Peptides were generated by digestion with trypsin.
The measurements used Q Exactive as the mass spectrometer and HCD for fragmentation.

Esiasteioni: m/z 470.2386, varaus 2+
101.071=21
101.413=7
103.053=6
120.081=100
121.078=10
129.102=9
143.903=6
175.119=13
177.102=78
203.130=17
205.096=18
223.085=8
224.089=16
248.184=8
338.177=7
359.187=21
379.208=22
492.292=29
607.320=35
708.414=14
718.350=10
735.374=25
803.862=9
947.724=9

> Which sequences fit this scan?
  GFQDLGFR, probability 99%

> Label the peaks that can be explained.
mz,ion
101.071,imm(Q)
120.081,imm(F)
175.119,y1
177.102,a2
205.096,b2
359.187,y6-H2O++
379.208,y3
492.292,y4
607.320,y5
718.350,y6-NH3
735.374,y6

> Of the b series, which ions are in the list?
b2.

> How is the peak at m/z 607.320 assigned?
The annotation at m/z 607.320 is y5, which stands for the last 5 residues (DLGFR), charge 1+.

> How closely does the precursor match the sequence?
Calculated m/z 470.2378 implies an error of +1.7 ppm.